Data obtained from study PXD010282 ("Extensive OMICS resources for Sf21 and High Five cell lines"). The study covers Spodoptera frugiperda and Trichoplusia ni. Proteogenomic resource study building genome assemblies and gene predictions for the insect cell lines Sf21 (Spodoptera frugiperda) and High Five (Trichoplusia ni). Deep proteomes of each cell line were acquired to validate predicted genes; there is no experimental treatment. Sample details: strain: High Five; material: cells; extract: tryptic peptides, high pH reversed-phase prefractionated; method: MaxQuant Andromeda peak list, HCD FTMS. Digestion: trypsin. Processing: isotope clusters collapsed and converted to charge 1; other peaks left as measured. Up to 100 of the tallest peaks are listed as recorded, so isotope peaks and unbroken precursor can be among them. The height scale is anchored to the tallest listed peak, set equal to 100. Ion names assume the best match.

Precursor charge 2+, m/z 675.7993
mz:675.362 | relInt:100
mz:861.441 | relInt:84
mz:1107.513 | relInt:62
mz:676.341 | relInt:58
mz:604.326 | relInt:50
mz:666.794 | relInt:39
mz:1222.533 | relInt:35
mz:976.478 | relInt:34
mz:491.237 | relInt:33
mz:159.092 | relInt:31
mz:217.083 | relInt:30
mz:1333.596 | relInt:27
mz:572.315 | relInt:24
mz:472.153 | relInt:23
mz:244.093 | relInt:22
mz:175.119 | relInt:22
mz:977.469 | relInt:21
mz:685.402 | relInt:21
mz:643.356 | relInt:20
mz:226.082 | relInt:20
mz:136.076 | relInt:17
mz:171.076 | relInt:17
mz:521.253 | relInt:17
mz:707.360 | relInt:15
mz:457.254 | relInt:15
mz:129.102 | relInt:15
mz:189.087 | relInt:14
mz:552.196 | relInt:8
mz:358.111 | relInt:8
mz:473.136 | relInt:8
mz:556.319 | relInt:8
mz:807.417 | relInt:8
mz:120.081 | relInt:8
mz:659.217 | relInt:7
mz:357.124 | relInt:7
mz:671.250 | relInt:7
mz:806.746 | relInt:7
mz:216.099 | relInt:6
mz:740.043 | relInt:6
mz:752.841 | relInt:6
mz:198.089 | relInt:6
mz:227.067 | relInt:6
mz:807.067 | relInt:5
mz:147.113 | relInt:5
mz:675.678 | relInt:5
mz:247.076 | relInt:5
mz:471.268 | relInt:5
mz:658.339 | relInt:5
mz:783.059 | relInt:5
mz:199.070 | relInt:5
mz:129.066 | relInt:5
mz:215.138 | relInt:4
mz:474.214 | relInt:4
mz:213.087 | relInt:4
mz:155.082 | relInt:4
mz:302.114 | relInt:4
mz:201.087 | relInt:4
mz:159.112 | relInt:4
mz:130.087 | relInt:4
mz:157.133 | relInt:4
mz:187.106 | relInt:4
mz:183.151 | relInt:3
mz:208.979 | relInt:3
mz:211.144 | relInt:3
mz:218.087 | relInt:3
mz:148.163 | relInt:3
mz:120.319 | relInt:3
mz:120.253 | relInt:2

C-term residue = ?
R, arginine.

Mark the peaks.
175.119 = y1, 491.237 = y4, 604.326 = y5, 861.441 = y7, 976.478 = y8, 1107.513 = y9, 1222.533 = y10, 244.093 = b2, 474.214 = y4-NH3, 658.339 = y6-NH3, 226.082 = b2-H2O, 227.067 = b2-NH3, 357.124 = b3-H2O, 358.111 = b3-NH3, 472.153 = b4-H2O, 473.136 = b4-NH3, 659.217 = b5-NH3, 216.099 = a2, 666.794 = precursor-H2O(2+), 247.076 = int DM, 302.114 = int DW, 159.092 = imm(W)

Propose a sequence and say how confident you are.
QDMDWALNAMR [very strong]

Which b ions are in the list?
b2.

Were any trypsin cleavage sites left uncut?
No missed cleavages.